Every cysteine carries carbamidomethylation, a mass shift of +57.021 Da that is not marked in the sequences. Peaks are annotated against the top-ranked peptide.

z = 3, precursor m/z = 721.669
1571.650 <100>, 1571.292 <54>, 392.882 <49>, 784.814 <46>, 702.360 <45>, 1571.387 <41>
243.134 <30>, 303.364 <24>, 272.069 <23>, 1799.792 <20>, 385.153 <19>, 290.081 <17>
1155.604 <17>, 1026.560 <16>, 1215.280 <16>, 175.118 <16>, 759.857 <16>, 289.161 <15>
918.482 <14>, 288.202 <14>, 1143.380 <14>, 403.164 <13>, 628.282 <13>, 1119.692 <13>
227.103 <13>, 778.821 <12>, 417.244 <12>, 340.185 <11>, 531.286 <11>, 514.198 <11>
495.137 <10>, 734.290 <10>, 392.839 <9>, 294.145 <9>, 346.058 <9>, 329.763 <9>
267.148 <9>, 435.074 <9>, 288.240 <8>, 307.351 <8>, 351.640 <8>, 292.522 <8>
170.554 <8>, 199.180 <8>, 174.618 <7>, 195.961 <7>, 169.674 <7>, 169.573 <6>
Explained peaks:
ion	m/z
y1	175.12
y2	289.16
y4	531.29
y13^2+	759.86
b2	290.08
b3	403.16
b2-H2O	272.07
b3-H2O	385.15
b4-H2O	514.20
Suggested sequence: ECLEILQSASDDRDLENR (confidence 0.90)
Mods: only the fixed ones | Intensity explained: 16% | From protein: U5 small nuclear ribonucleoprotein 200 kDa helicase (A0A3Q0KK47) | Precursor neutral mass: 2161.985 Da | Residues whose order the peaks leave open: E1-C2, E4-I5, L6-D14, L15-E16

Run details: Sample source (organism): Schistosoma mansoni. Recorded for this sample: material: esophageal fragment of adult worm; time: adult, 45 days after mouse infection. Proteins were cut into peptides with trypsin. Instrument used: Q Exactive HF.